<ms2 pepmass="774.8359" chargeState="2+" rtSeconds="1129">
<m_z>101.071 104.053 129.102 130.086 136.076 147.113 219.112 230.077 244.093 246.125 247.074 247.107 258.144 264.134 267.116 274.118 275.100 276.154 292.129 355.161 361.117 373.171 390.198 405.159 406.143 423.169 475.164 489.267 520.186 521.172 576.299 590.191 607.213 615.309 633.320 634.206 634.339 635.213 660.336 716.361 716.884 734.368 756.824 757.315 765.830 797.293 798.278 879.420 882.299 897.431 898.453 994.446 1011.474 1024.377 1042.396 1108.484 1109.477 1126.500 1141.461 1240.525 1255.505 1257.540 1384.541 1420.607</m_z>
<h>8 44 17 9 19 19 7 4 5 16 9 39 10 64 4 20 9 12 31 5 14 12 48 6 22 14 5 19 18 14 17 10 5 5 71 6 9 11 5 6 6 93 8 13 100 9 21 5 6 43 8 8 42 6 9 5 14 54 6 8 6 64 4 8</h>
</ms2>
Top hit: QYMDNYTGSVNEK [secure, 99%]
Elemental formula: C65H97N17O25S | Calculated monoisotopic mass: 1547.6562 Da | Bonds covered: 12 of 12 | Source protein: Polyribonucleotide nucleotidyltransferase (pnp, B2UNA9) | Protein positions: 363-375 | Protein's organism: Akkermansia muciniphila | Measured neutral mass: 1547.657 Da
Fragment assignments: 765.830 (precursor-H2O++) | 734.368 (y7) | 633.320 (y6) | 1257.540 (y11) | 264.134 (a2) | 1126.500 (y10) | 390.198 (y3) | 104.053 (immonium M) | 897.431 (y8) | 1011.474 (y9) | 292.129 (b2) | 406.143 (b3-NH3) | 798.278 (b6-NH3) | 274.118 (b2-H2O) | 147.113 (y1) | 136.076 (immonium Y) | 489.267 (y4) | 520.186 (b4-H2O) | 129.102 (y1-H2O) | 576.299 (y5) | 1109.477 (y10-NH3) | 361.117 (internal MDN) | 521.172 (b4-NH3) | 423.169 (b3) | 276.154 (y2) | 373.171 (y3-NH3) | 635.213 (b5-NH3) | 258.144 (y2-H2O) | 275.100 (b2-NH3) | 247.074 (internal MD) | 797.293 (b6-H2O) | 1042.396 (b9-H2O) | 130.086 (y1-NH3) | 994.446 (y9-NH3) | 101.071 (a1) | 1420.607 (y12) | 1240.525 (y11-NH3) | 1255.505 (b11-H2O) | 716.361 (y7-H2O) | 405.159 (b3-H2O) | 1141.461 (b10-H2O) | 244.093 (internal NE) | 1108.484 (y10-H2O) | 879.420 (y8-H2O) | 615.309 (y6-H2O) | 230.077 (internal DN) | 1384.541 (b12-H2O)

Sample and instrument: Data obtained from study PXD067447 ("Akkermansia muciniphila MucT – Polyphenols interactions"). Origin (species): Akkermansia muciniphila ATCC BAA-835. The sample: strain: MucT (ATCC BAA-835); material: cells; medium: basal medium; treatment: vehicle control; time: 21 h. Protein digestion was performed with trypsin. Instrument and fragmentation method: Orbitrap Exploris 480, HCD.